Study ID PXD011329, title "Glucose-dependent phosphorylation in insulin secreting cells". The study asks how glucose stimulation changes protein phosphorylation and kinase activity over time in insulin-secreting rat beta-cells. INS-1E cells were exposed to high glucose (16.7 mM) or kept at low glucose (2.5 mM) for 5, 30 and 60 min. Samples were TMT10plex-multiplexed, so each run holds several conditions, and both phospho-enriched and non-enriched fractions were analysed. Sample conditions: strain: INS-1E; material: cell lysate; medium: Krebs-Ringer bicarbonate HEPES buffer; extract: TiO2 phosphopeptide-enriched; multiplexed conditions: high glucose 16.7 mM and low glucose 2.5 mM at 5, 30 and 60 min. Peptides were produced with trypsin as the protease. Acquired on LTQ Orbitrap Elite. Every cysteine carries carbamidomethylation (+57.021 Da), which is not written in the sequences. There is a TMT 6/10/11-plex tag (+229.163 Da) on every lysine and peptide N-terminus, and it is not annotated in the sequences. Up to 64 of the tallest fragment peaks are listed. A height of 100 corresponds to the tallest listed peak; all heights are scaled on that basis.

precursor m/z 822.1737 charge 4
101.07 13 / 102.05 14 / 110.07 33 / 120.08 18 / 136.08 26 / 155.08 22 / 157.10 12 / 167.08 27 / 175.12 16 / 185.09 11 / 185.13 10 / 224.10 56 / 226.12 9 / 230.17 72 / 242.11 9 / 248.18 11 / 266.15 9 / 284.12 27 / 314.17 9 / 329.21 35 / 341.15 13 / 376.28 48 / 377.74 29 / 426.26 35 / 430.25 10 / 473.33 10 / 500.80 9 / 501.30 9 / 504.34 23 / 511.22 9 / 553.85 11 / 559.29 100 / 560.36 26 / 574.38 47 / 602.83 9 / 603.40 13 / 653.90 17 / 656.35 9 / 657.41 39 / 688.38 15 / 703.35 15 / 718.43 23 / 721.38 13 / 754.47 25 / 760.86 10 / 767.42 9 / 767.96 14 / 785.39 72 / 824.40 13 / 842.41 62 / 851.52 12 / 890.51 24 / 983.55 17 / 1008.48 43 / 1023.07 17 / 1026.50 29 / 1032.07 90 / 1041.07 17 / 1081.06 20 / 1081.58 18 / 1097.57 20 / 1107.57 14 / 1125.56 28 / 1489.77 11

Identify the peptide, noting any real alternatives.
EAEPEGPSVPGEGSTVESLPRPLS[+79.9663]PTK
Confidence: very high, 98%
Next best: nothing close

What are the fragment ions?
b(3) 559.29, y(18)-H3PO4²⁺ 1032.07, b(5) 785.39, tag ion 230.17, b(6) 842.41, internal GPS-H2O 224.10, y(1) 376.28, y(3) 574.38, b(8)-H2O 1008.48, b(8) 1026.50, b(9) 1125.56, internal PEG 284.12, internal PS-H2O 167.08, y(15)-H3PO4²⁺ 890.51, y(11)-H3PO4²⁺ 718.43, internal GP 155.08, a(9) 1097.57, y(18)²⁺ 1081.06, y(17)-H3PO4²⁺ 983.55, y(10)-H3PO4²⁺ 653.90, Imm-E 102.05, y(12)-H3PO4²⁺ 767.96, b(6)-H2O 824.40, internal PGEG 341.15, internal PS-CO 157.10, y(8)-H3PO4²⁺ 553.85, internal PS 185.09, b(2) 430.25, y(8)²⁺ 602.83, b(4) 656.35, internal GPS 242.11

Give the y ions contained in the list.
y1, y3, y8 and y18.

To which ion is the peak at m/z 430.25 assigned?
m/z 430.25: b(2), the first 2 residues (EA), charge 1+.

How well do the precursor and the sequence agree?
Taking 822.1719 as the calculated m/z, the error equals +2.2 ppm.

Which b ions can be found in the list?
b2, b3, b4, b5, b6, b8 and b9.